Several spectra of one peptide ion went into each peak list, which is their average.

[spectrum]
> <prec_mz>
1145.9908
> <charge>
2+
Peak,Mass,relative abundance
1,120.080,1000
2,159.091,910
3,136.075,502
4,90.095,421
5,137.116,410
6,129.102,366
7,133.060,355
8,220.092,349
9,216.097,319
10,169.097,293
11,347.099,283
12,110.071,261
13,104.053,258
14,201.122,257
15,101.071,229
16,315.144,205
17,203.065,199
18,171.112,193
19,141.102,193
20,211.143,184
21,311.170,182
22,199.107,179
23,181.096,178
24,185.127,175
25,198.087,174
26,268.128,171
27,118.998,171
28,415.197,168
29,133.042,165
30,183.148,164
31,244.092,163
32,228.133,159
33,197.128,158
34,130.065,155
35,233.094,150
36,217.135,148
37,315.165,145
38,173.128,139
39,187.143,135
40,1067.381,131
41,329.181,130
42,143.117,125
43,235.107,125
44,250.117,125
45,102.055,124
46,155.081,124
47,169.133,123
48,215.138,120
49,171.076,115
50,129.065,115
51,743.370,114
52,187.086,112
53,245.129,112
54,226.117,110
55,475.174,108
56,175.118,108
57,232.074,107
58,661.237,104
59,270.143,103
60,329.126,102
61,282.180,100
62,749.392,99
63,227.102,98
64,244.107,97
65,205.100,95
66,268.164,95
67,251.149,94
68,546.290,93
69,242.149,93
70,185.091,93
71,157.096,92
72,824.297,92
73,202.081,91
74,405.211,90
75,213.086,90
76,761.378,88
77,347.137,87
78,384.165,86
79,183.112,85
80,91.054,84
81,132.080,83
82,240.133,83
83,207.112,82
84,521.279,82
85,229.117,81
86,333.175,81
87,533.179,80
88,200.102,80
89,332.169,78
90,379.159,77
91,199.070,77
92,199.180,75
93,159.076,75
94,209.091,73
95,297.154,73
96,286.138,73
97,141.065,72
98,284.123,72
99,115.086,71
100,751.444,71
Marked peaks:
mz,ion
101.071,a2
102.055,Imm-E
104.053,Imm-M
120.080,Imm-F
129.065,b2
133.042,Imm-C(cam)
133.060,y1
136.075,Imm-Y
159.091,Imm-W
202.081,y2-H2O
203.065,y2-NH3
220.092,y2
268.128,int. PTS-H2O
286.138,int. PTS
311.170,int. LNT-H2O
315.144,b3
315.165,y3-H2O
329.126,int. NTM-H2O
329.181,int. LNT
333.175,y3
347.099,int. C(cam)AD
347.137,int. NTM
475.174,b4
533.179,int. WC(cam)AD
546.290,int. PTSFL
661.237,b6
824.297,b7
1067.381,b9
Candidates:
- AGWC(cam)ADYNEPTSFLNTMLSN | 0.90
Elemental formula: C99H143N25O34S2 | Calculated monoisotopic mass: 2289.9671 Da | Order taken from the database: A1-G2, A5-D6, N8-E9, P10-M17

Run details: The sample originates from Escherichia coli. Fragmentation = HCD.